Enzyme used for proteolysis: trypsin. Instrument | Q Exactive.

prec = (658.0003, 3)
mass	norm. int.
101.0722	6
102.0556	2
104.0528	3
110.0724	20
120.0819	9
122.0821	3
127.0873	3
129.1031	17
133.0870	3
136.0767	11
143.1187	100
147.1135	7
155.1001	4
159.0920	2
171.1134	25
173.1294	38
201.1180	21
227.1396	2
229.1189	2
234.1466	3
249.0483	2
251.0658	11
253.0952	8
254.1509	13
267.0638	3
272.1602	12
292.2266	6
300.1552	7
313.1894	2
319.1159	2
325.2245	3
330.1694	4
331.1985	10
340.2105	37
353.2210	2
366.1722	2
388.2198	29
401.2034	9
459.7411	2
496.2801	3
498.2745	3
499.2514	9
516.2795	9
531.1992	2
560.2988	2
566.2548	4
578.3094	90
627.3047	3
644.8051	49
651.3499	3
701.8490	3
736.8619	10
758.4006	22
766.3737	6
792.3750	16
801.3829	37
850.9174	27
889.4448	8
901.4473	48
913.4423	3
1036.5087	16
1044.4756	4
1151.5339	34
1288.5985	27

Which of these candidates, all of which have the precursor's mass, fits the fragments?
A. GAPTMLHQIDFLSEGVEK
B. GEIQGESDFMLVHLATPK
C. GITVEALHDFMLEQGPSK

Select C (GITVEALHDFMLEQGPSK). b and y ions matched: 2 for A, 3 for B and 18 for C.

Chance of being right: 99%
Ions assigned: 147.11 [y1]; 234.15 [y2]; 331.20 [y3]; 388.22 [y4]; 516.28 [y5]; 758.40 [y7]; 889.44 [y8]; 1036.51 [y9]; 1151.53 [y10]; 1288.60 [y11]; 644.81 [y11++]; 736.86 [y13++]; 801.38 [y14++]; 850.92 [y15++]; 901.45 [y16++]; 171.11 [b2]; 272.16 [b3]; 913.44 [b17++]; 129.10 [y1-H2O]; 313.19 [y3-H2O]; 498.27 [y5-H2O]; 499.25 [y5-NH3]; 627.30 [y6-H2O]; 792.38 [y14-H2O++]; 254.15 [b3-H2O]; 353.22 [b4-H2O]; 459.74 [b9-H2O++]; 143.12 [a2]; 229.12 [int. VE]; 253.10 [int. HD]; 300.16 [int. VEA]; 401.20 [int. TVEA]; 531.20 [int. HDFM]; 101.07 [immonium Q]; 102.06 [immonium E]; 104.05 [immonium M]; 110.07 [immonium H]; 120.08 [immonium F]